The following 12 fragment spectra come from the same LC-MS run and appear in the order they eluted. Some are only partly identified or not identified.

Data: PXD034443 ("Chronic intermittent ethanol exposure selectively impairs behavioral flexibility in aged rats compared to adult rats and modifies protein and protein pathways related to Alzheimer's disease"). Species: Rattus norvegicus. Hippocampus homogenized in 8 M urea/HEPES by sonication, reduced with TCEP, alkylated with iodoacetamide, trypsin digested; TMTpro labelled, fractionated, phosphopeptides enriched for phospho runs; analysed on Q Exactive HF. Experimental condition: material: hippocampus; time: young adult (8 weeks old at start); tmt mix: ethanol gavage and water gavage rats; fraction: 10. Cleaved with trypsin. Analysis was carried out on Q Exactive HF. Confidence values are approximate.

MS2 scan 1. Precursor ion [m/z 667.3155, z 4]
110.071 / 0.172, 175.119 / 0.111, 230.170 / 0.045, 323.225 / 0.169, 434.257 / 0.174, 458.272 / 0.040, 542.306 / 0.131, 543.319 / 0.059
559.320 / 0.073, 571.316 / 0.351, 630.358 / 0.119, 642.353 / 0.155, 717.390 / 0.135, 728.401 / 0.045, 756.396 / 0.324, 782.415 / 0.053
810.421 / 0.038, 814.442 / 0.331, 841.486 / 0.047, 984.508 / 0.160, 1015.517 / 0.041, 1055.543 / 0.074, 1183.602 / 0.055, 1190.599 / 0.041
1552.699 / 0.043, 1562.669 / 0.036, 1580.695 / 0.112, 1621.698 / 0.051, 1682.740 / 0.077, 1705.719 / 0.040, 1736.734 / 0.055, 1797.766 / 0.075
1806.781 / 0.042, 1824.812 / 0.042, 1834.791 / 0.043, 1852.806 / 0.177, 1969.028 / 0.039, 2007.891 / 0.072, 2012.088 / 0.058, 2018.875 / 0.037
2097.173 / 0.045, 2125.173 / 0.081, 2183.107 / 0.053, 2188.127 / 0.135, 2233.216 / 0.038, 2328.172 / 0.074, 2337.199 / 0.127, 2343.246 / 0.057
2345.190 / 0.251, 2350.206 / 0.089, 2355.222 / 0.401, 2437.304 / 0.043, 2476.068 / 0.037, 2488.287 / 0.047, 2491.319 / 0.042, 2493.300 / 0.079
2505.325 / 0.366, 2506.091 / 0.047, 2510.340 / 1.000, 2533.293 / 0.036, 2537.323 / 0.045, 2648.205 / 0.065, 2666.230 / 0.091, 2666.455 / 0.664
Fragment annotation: -
First choice: no reliable match

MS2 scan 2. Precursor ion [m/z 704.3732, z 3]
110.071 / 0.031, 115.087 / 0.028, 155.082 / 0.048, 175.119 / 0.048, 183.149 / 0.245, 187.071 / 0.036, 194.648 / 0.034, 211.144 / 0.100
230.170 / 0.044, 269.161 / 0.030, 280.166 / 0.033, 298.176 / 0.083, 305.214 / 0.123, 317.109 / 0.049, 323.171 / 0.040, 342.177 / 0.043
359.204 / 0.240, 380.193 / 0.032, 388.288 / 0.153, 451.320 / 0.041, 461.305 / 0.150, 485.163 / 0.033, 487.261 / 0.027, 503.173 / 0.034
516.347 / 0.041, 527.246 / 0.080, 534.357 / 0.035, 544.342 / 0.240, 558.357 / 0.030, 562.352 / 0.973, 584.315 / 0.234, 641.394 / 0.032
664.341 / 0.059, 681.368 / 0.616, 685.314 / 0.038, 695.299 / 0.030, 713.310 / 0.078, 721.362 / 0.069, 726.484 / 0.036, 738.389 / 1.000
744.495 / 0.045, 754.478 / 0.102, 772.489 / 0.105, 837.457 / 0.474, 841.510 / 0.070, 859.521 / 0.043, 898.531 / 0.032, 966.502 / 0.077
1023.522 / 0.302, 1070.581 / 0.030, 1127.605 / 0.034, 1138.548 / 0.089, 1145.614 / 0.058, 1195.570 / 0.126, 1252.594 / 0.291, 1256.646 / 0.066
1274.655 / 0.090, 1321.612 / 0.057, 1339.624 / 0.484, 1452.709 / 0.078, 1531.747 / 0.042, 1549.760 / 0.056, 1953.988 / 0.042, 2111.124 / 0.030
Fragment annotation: y1 (175.119); y3 (359.204); y4 (487.261); y5 (584.315); y6 (681.368); y7 (738.389); y8 (837.457); y9 (966.502); y10 (1023.522); y11 (1138.548); y12 (1195.570); y13 (1252.594); y14 (1339.624); y15 (1452.709); y16 (1549.760); b2 (562.352); b4 (772.489); b5 (859.521); b9 (1145.614); b10 (1274.655); y3-NH3 (342.177); y6-NH3 (664.341); y7-NH3 (721.362); y14-H2O (1321.612); y16-H2O (1531.747); b2-H2O (544.342); b3-H2O (641.394); b4-H2O (754.478); b5-H2O (841.510); b6-H2O (898.531); b8-H2O (1070.581); b9-H2O (1127.605); b10-H2O (1256.646); a2 (534.357); a4 (744.495); internal GP (155.082); internal PL-CO (183.149); internal GE (187.071); internal PL (211.144); internal PLS-H2O (280.166); internal PLS (298.176); internal SGGD (317.109); internal PPQ (323.171); internal GPPQ (380.193); internal PLSGGD (527.246); whole tag (305.214)
First choice: EK[TMTpro]PLSGGDGEVGPPQPSR, 99%
Calculated monoisotopic mass: 2110.0979 Da
Bond coverage: 15 of 17
Organism: Rattus norvegicus

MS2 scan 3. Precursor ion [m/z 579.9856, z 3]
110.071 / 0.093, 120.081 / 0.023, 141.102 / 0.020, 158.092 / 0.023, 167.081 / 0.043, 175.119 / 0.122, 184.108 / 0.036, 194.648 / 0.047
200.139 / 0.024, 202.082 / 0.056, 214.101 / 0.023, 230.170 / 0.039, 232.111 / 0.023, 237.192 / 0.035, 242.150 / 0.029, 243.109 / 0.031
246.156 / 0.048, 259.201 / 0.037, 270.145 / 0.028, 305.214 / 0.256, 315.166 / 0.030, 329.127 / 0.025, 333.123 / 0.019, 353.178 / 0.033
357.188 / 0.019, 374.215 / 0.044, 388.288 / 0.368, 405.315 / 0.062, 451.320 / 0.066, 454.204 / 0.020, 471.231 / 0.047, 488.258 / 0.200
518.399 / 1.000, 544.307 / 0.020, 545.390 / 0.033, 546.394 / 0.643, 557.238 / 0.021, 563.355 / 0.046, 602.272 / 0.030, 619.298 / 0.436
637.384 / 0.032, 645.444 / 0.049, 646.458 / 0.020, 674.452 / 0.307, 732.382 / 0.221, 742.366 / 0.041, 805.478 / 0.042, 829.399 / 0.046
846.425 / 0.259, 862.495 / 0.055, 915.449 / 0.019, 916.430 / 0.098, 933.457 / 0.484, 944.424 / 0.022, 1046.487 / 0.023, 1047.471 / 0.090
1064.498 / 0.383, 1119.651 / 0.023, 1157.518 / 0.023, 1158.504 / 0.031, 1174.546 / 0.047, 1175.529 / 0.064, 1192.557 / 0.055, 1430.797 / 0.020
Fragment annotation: y1 (175.119); y2 (246.156); y3 (374.215); y4 (488.258); y5 (619.298); y6 (732.382); y7 (846.425); y8 (933.457); y9 (1064.498); y10 (1192.557); b2 (546.394); b3 (674.452); b7 (1119.651); y1-NH3 (158.092); y3-NH3 (357.188); y4-NH3 (471.231); y5-NH3 (602.272); y7-NH3 (829.399); y8-H2O (915.449); y8-NH3 (916.430); y9-H2O (1046.487); y9-NH3 (1047.471); y10-H2O (1174.546); y10-NH3 (1175.529); a1 (405.315); a2 (518.399); a3 (646.458); internal SN (202.082); internal IQ (242.150); internal NQ (243.109); internal SNL (315.166); internal MSN (333.123); whole tag (305.214)
First choice: K[TMTpro]IQMSNLMNQAR, 55% or [TMTpro]-KIQMSNLMNQAR, 45%
Organism: Rattus norvegicus

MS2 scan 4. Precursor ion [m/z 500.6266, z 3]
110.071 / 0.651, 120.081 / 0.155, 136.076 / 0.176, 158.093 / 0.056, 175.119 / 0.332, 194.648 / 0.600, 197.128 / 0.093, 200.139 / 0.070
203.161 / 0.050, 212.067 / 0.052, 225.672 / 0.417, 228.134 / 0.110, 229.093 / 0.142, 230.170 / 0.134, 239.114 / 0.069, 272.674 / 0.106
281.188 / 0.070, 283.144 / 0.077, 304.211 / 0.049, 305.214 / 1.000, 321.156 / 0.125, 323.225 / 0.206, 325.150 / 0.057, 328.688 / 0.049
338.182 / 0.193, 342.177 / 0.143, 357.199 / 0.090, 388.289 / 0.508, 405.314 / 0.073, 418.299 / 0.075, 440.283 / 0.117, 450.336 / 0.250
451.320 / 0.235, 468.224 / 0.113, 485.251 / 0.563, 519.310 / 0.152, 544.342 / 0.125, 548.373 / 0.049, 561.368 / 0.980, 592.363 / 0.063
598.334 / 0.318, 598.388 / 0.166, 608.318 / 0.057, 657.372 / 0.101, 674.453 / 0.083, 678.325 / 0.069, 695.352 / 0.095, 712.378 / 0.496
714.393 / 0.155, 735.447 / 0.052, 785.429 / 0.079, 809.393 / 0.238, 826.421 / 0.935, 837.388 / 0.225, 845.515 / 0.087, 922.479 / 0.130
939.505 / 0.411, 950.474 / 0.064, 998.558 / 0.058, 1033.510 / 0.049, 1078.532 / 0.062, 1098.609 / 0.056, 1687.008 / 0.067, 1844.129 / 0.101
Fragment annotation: y1 (175.119); y2 (338.182); y3 (485.251); y4 (598.334); y5 (712.378); y6 (826.421); y7 (939.505); b2 (561.368); b2^2 (281.188); b3 (674.453); y1-NH3 (158.093); y2-NH3 (321.156); y3-NH3 (468.224); y5-NH3 (695.352); y6-NH3 (809.393); y7-NH3 (922.479); b2-NH3 (544.342); b2-NH3^2 (272.674); a1 (405.314); internal IN-CO (200.139); internal IN (228.134); internal NN (229.093); internal INN (342.177); Imm-F (120.081); Imm-Y (136.076); whole tag (305.214)
First choice: K[TMTpro]QINNIFYR, 90% or [TMTpro]-KQINNIFYR, 10%
Calculated monoisotopic mass: 1498.8581 Da
Bond coverage: 7 of 8
Organism: Rattus norvegicus

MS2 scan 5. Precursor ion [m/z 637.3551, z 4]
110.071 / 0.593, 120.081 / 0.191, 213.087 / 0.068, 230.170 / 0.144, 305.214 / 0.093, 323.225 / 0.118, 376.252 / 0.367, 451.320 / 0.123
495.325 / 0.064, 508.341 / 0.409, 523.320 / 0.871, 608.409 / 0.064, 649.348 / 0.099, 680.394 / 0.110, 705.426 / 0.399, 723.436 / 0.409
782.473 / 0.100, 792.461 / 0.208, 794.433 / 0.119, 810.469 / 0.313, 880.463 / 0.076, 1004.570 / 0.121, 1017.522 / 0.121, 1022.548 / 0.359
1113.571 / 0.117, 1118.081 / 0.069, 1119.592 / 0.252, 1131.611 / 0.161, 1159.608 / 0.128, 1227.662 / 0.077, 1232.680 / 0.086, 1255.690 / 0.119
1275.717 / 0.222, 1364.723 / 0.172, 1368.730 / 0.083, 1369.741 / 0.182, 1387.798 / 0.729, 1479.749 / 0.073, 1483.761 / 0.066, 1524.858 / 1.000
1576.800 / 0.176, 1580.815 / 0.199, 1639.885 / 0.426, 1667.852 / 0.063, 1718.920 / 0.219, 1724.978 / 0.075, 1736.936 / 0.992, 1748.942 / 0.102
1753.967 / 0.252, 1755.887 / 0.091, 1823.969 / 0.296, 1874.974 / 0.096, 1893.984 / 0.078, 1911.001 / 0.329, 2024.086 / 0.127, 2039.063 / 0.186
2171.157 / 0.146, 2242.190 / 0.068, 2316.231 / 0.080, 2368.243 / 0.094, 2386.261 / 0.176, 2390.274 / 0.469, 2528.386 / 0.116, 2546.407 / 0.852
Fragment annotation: y1 (451.320); y2 (508.341); y4 (680.394); y5 (794.433); y7 (1004.570); y10 (1387.798); y11 (1524.858); y13 (1736.936); y14 (1823.969); y15 (1911.001); y16 (2024.086); y17 (2171.157); b1 (376.252); b2 (523.320); b4 (723.436); b5 (810.469); b7 (1022.548); b8 (1159.608); b12 (1639.885); b16 (2039.063); y13-H2O (1718.920); y15-NH3 (1893.984); b4-H2O (705.426); b5-H2O (792.461); b10-H2O (1368.730); a2 (495.325); a3 (608.409); a5 (782.473); a8 (1131.611); precursor (2546.407); internal PD (213.087); Imm-H (110.071); Imm-F (120.081); whole tag (305.214)
First choice: [TMTpro]-AFLSSPDHLNRPINGN[Deamidated]GK[TMTpro], 95%
Calculated monoisotopic mass: 2545.3898 Da
Bond coverage: 13 of 17

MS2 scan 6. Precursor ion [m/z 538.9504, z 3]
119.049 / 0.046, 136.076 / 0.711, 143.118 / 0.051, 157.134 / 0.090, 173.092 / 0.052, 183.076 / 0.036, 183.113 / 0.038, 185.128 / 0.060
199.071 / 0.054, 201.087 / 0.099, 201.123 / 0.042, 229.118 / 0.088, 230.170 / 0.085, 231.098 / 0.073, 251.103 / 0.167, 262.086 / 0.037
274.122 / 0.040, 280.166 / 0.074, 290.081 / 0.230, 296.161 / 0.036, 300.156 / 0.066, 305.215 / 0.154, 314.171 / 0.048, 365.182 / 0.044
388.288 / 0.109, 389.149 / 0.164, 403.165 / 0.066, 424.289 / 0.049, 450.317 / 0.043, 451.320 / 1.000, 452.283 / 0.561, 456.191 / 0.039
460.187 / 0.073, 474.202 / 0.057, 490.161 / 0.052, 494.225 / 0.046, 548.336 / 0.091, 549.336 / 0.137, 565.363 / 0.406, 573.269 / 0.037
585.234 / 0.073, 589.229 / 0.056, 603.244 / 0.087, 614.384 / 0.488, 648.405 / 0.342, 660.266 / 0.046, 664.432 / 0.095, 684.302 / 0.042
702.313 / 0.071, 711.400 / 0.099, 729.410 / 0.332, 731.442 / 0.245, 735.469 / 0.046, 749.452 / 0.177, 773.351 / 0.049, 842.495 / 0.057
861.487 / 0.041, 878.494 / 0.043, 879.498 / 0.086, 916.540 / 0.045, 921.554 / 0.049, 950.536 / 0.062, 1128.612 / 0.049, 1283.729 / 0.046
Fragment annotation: y1 (451.320); y2 (614.384); y3 (729.410); y4 (842.495); b2 (201.087); b3 (314.171); b4 (474.202); b5 (603.244); b6 (702.313); b7 (773.351); y3-H2O (711.400); b2-H2O (183.076); b3-H2O (296.161); b4-H2O (456.191); b5-H2O (585.234); b6-H2O (684.302); a2 (173.092); internal AI-CO (157.134); internal AI (185.128); internal EV-CO (201.123); internal EV (229.118); internal C[Carbamidomethyl]E-CO (262.086); internal IC[Carbamidomethyl] (274.122); internal C[Carbamidomethyl]E (290.081); internal EVA (300.156); internal C[Carbamidomethyl]EV (389.149); internal IC[Carbamidomethyl]E (403.165); internal C[Carbamidomethyl]EVA (460.187); Imm-Y (136.076); whole tag (305.215)
First choice: EAIC[Carbamidomethyl]EVALDYK[TMTpro], 99%
Calculated monoisotopic mass: 1613.8295 Da
Bond coverage: 9 of 10
Organism: Rattus norvegicus

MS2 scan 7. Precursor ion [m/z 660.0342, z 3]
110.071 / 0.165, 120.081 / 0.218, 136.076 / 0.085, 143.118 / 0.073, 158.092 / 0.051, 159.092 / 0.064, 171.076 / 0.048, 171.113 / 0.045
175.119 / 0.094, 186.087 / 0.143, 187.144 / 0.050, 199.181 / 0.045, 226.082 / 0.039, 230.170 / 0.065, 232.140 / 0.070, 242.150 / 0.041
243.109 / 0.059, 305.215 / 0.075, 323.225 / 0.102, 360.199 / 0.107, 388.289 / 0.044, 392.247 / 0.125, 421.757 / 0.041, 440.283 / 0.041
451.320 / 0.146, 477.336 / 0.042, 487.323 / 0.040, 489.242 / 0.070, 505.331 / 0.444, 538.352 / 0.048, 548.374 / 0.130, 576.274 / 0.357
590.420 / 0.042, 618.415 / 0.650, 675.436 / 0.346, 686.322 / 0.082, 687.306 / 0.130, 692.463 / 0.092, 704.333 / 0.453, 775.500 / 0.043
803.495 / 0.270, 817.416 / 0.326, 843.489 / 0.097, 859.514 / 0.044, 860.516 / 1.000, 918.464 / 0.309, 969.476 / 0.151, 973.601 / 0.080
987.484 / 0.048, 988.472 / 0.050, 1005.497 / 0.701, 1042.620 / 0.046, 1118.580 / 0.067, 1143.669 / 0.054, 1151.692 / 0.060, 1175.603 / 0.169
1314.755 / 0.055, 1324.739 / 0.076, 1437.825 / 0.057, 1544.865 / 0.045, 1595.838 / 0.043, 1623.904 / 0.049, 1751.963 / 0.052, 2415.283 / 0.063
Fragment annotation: y1 (175.119); y2 (232.140); y3 (360.199); y4 (489.242); y5 (576.274); y6 (704.333); y7 (817.416); y8 (918.464); y9 (1005.497); y10 (1118.580); y11 (1175.603); b1 (392.247); b2 (505.331); b3 (618.415); b4 (675.436); b5 (803.495); b6 (860.516); b7 (973.601); y1-NH3 (158.092); y6-H2O (686.322); y6-NH3 (687.306); y9-H2O (987.484); y9-NH3 (988.472); b2-H2O (487.323); b6-NH3 (843.489); b8-H2O (1042.620); b9-H2O (1143.669); a2 (477.336); a3 (590.420); a5 (775.500); internal LG-CO (143.118); internal LG (171.113); internal GQ (186.087); internal LQ (242.150); internal GQG (243.109); whole tag (305.215)
First choice: [TMTpro]-SLLGQGLSTLQSEQGR, 99%
Calculated monoisotopic mass: 1977.0816 Da
Bond coverage: 15 of 15
Organism: Rattus norvegicus

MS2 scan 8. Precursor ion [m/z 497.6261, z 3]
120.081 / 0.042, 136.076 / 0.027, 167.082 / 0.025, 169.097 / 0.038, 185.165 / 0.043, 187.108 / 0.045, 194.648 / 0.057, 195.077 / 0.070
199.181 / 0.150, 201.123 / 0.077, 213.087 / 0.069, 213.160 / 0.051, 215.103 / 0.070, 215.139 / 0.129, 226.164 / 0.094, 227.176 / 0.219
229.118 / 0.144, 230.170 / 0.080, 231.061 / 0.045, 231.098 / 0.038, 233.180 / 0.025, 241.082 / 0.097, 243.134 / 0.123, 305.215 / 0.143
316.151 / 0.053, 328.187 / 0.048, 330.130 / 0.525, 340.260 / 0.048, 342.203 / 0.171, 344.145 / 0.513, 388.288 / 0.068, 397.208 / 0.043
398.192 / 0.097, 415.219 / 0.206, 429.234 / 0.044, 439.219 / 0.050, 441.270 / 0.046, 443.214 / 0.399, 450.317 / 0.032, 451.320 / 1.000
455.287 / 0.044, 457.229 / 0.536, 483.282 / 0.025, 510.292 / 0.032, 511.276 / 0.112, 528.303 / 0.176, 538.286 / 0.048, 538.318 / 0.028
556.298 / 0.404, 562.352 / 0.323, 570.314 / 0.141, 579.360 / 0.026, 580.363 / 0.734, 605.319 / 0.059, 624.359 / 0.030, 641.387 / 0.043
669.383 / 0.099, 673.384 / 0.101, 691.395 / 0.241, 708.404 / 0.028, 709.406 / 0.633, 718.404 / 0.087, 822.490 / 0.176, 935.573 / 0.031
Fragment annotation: y1 (451.320); y1^2 (226.164); y2 (580.363); y3 (709.406); y4 (822.490); y5 (935.573); b2 (215.103); b3 (330.130); b4 (443.214); b5 (556.298); b6 (669.383); y2-H2O (562.352); y3-H2O (691.395); b5-H2O (538.286); a2 (187.108); a4 (415.219); a5 (528.303); a6 (641.387); internal LL-CO (199.181); internal DL-CO (201.123); internal IE-CO (215.139); internal LL (227.176); internal DL (229.118); internal DD (231.061); internal IE (243.134); internal LLI (340.260); internal DLL (342.203); internal DDL (344.145); internal DLLI (455.287); internal DDLL (457.229); whole tag (305.215)
First choice: VDDLLIIEEK[TMTpro], 99%
Calculated monoisotopic mass: 1489.8564 Da
Bond coverage: 8 of 9

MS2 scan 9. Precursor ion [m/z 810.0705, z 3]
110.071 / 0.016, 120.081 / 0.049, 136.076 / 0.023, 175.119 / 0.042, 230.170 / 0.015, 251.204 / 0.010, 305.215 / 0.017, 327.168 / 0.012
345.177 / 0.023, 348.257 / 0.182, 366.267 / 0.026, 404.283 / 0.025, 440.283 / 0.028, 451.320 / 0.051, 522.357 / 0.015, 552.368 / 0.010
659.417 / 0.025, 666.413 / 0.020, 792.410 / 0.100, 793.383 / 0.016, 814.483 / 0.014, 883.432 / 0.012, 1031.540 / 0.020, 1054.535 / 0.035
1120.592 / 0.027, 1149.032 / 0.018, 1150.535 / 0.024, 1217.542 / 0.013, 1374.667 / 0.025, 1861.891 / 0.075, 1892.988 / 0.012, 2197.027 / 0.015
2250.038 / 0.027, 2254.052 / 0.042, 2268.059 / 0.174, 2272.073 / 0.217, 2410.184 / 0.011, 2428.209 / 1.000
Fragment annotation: y1 (175.119); y10 (1054.535); y18 (1861.891); b5 (883.432); b10 (1374.667); y8-NH3 (793.383); precursor (2428.209); Imm-F (120.081); Imm-Y (136.076); whole tag (305.215)
First choice: [TMTpro]-FDC[Carbamidomethyl]GVVIAADMLGSYGSLAR plus a sodium ion in place of a proton (+21.982 Da), site not determined, 40% or something else, 60%

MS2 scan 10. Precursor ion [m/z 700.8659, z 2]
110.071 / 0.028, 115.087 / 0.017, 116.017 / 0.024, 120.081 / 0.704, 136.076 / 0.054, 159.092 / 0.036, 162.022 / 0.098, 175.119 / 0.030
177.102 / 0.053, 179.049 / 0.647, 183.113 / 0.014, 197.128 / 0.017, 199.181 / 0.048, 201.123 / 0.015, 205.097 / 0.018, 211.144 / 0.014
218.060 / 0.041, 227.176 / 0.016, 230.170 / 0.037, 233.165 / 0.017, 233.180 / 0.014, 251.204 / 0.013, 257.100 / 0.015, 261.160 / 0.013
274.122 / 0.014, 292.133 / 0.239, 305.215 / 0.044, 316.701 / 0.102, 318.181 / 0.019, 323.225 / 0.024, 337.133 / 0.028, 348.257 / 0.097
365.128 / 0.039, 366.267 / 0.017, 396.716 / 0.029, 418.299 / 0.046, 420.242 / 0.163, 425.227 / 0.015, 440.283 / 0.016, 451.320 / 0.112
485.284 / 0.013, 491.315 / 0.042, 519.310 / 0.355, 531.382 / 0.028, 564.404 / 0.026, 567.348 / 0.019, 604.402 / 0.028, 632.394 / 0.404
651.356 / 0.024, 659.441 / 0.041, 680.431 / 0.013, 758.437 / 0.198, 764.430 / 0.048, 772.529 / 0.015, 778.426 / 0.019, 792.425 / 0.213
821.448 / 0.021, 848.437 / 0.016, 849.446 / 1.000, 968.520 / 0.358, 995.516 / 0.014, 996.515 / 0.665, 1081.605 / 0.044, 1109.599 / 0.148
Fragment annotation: y1 (179.049); y2 (292.133); b1 (420.242); b2 (519.310); b3 (632.394); b4 (792.425); b5 (849.446); b6 (996.515); b7 (1109.599); y2-H2O (274.122); a2 (491.315); a3 (604.402); a4 (764.430); a5 (821.448); a6 (968.520); a7 (1081.605); internal GF-CO (177.102); internal LL-CO (199.181); internal GF (205.097); internal C[Carbamidomethyl]G (218.060); internal LL (227.176); internal FL-CO (233.165); internal FL (261.160); internal GFL (318.181); internal C[Carbamidomethyl]GF (365.128); Imm-F (120.081); whole tag (305.215)
First choice: [TMTpro]-DVLC[Carbamidomethyl]GFLLC[Carbamidomethyl], 99%
Calculated monoisotopic mass: 1399.7164 Da
Bond coverage: 8 of 8

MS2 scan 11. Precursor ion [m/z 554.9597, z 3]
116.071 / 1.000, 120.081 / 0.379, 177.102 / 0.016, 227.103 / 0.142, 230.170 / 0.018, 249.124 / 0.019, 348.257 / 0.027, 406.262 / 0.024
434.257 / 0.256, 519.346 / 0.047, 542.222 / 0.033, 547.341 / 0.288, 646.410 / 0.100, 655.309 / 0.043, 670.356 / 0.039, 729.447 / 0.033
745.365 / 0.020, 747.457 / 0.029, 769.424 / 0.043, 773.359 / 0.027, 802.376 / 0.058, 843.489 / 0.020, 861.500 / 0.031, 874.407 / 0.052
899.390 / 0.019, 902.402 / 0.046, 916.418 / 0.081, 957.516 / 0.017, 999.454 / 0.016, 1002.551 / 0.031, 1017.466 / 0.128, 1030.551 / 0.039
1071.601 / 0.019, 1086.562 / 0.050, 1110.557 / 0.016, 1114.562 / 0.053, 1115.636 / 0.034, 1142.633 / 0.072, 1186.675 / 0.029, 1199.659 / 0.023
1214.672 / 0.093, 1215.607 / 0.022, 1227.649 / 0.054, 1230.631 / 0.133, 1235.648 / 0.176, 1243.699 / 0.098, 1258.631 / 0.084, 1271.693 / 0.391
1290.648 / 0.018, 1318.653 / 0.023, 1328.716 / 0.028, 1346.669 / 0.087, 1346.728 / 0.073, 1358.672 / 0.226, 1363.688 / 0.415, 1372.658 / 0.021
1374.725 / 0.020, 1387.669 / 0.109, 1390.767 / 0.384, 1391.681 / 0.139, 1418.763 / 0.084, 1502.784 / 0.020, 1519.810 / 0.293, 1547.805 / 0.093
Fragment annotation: -
First choice: unidentified

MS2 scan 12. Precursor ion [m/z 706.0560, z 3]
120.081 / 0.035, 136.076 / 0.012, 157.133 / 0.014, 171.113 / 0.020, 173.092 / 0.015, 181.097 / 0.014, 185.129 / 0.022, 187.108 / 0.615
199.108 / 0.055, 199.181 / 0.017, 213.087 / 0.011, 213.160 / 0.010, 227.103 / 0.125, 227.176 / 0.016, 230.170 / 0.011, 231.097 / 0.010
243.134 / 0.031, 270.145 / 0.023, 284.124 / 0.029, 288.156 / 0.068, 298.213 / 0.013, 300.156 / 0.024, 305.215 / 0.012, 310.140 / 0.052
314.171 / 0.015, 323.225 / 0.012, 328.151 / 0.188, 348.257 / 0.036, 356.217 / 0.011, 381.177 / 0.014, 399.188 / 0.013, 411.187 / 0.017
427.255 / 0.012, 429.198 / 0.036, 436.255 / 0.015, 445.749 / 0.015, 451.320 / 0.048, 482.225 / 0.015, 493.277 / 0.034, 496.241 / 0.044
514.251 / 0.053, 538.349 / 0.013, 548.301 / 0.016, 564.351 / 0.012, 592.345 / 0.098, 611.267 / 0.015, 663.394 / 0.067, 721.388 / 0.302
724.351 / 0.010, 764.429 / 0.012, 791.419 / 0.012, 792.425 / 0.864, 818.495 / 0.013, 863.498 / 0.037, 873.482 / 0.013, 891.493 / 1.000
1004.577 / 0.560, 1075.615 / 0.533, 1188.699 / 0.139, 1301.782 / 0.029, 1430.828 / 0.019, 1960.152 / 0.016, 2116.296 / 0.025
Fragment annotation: y2 (187.108); y3 (288.156); y5 (514.251); b1 (436.255); b2 (493.277); b3 (592.345); b4 (721.388); b5 (792.425); b6 (891.493); b7 (1004.577); b8 (1075.615); b9 (1188.699); b10 (1301.782); b11 (1430.828); y3-H2O (270.145); y4-H2O (399.188); y5-H2O (496.241); b6-H2O (873.482); a3 (564.351); a5 (764.429); a6 (863.498); internal LA-CO (157.133); internal AV (171.113); internal AT (173.092); internal TP-H2O (181.097); internal LA (185.129); internal TP (199.108); internal LL-CO (199.181); internal ET-H2O (213.087); internal VL (213.160); internal PE (227.103); internal LL (227.176); internal ET (231.097); internal LE (243.134); internal LAL (298.213); internal VEA (300.156); internal TPE-H2O (310.140); internal LEA (314.171); internal TPE (328.151); internal LLE (356.217); internal ALLE (427.255); internal TPET (429.198); whole tag (305.215)
First choice: [TMTpro]-MGVEAVLALLEATPETPA, 99%
Calculated monoisotopic mass: 2115.1458 Da
Bond coverage: 14 of 17
Organism: Rattus norvegicus